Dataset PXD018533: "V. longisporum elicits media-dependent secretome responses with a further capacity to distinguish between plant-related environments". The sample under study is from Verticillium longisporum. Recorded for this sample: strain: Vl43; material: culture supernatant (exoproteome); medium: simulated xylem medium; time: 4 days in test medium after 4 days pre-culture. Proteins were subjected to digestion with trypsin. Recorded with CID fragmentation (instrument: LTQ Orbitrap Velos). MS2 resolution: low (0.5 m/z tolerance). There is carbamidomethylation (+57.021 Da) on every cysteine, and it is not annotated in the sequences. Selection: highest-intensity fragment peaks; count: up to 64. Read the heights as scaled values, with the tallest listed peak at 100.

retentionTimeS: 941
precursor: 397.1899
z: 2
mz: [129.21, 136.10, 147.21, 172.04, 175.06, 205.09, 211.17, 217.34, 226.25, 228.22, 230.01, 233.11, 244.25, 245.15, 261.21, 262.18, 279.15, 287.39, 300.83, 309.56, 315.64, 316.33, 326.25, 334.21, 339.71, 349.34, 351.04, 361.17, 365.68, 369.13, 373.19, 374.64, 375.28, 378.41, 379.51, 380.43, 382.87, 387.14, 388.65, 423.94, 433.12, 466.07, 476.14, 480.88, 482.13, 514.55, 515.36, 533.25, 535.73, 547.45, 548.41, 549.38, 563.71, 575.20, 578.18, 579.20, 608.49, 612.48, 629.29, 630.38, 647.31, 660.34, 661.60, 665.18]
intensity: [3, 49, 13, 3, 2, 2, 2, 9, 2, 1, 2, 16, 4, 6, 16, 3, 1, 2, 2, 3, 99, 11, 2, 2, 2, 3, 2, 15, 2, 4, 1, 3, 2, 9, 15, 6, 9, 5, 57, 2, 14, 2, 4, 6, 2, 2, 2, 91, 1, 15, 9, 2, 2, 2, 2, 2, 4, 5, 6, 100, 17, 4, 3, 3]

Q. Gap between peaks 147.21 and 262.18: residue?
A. Difference 114.97, in line with aspartate (D) (residue mass 115.03).

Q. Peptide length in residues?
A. The peptide has 7 residues.

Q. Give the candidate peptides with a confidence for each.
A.
- YPGDVDK 0.99

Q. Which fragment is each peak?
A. y6 at 630.38, y6²⁺ at 315.64, y5 at 533.25, parent-H2O²⁺ at 388.65, b6 at 647.31, a2 at 233.11, b2 at 261.21, y3 at 361.17, b4 at 433.12, y1 at 147.21, b6-H2O at 629.29, y2-NH3 at 245.15, y2 at 262.18, y1-H2O at 129.21

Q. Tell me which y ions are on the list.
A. y1, y2, y3, y5 and y6.

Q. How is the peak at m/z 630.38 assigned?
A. The m/z 630.38 peak is y6, meaning the last 6 residues (PGDVDK), charge 1+.

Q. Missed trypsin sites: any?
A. It has none.

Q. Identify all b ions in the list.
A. b2, b4 and b6.